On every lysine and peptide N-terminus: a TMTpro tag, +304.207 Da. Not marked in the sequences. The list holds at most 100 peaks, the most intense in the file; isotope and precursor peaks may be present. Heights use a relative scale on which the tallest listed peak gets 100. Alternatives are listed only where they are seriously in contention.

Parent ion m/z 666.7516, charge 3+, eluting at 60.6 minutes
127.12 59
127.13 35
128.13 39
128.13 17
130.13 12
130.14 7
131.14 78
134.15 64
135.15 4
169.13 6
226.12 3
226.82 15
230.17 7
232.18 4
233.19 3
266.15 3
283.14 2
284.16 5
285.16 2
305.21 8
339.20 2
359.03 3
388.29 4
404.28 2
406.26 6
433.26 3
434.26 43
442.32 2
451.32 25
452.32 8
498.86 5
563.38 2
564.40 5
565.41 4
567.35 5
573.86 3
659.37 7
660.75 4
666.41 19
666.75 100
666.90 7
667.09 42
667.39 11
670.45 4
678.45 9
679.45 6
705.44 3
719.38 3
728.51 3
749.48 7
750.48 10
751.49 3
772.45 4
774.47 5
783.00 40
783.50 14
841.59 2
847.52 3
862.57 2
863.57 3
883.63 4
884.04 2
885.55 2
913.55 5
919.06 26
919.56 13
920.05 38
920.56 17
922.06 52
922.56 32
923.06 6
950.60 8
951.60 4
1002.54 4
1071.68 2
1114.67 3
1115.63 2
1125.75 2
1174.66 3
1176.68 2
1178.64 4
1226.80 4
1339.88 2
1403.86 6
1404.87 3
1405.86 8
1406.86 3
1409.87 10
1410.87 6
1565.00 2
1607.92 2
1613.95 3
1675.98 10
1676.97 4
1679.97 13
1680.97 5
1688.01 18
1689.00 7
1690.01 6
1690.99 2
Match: EPQLTELKK [near certain, 99%]
Elemental formula: C72[13C]21H159N15[15N]6O25
Theoretical neutral mass: 1997.2343 Da
Precursor error: -0.6 ppm
Observed mass: 1997.233 Da
Peak identities: 127.12 reporter ion, 127.13 reporter ion, 128.13 reporter ion, 128.13 reporter ion, 130.13 reporter ion, 130.14 reporter ion, 131.14 reporter ion, 134.15 reporter ion, 135.15 reporter ion, 305.21 cleaved tag, 339.20 PQL internal, 406.26 a(1), 434.26 b(1), 442.32 y(2)^2, 451.32 y(1), 452.32 y(1) M+1, 498.86 y(3)^2, 563.38 y(4)^2, 659.37 b(3), 660.75 p-H2O^3, 666.75 p^3, 667.09 p^3 M+1, 670.45 y(6)^2, 772.45 b(4), 774.47 b(8)^2, 783.00 y(8)^2, 783.50 y(8)^2 M+1, 883.63 y(2), 1002.54 b(6), 1115.63 b(7), 1125.75 y(4), 1226.80 y(5), 1339.88 y(6), 1565.00 y(8)

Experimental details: Protein cleavage by trypsin. Acquisition instrument: Orbitrap Fusion Lumos.